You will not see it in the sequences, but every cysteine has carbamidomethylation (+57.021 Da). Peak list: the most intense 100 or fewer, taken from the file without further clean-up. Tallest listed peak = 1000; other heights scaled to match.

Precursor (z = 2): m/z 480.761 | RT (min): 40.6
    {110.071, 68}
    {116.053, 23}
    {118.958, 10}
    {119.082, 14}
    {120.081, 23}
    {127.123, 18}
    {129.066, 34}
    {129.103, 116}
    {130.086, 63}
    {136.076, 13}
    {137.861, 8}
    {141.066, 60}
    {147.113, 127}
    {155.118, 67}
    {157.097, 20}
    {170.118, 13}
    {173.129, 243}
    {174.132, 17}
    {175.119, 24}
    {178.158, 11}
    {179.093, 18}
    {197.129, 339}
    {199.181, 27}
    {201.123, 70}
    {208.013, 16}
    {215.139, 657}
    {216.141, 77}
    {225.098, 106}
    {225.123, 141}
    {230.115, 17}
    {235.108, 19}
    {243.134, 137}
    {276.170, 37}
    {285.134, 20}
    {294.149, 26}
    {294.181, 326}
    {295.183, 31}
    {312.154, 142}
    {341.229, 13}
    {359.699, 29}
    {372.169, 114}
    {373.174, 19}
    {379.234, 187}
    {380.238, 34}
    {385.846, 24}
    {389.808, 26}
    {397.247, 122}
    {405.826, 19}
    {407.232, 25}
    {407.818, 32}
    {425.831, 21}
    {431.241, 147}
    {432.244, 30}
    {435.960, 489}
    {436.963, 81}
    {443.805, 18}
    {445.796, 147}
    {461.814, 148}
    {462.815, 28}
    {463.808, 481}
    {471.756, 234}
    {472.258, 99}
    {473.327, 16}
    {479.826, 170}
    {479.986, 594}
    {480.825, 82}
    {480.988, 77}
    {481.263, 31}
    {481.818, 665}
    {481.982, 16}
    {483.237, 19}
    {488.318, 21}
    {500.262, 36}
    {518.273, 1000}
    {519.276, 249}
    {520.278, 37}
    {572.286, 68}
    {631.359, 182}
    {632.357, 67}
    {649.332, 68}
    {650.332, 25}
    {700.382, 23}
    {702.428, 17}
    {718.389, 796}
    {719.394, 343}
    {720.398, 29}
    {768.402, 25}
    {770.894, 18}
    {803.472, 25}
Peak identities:
147.113	y1 +K
294.181	y2 +F
431.241	y3 +H
518.273	y4 +S
631.359	y5 +I
718.389	y6 +S
359.699	y6^2
243.134	b2 +Q[+0.9840]L
129.103	y1-18
130.086	y1-17
276.170	y2-18
500.262	y4-18
700.382	y6-18
407.232	y7-18^2
225.123	b2-18
312.154	b3-18
649.332	b6-18
215.139	a2
471.756	precursor-18^2
173.129	int LS-28
201.123	int LS
225.098	int SH
285.134	int HF
372.169	int SHF
110.071	Imm-H
120.081	Imm-F
174.132	int LS-28+i
216.141	a2+i
295.183	y2+i
373.174	int SHF+i
432.244	y3+i
472.258	precursor-18^2+i
519.276	y4+i
520.278	y4+2i
632.357	y5+i
650.332	b6-18+i
719.394	y6+i
720.398	y6+2i
Ranked matches:
* Q[+0.9840]LSISHFK | very strong
Cleavages seen: 6 of 7
From protein: Dimethyladenosine transferase 1, mitochondrial (TFB1M, Q8WVM0)
Organism: Homo sapiens
Neutral mass: 959.507 Da
Residues the ladder does not order: Q1-L2

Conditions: The specimen is from Homo sapiens. The protein sample was treated with trypsin for digestion. Dissociation method: HCD.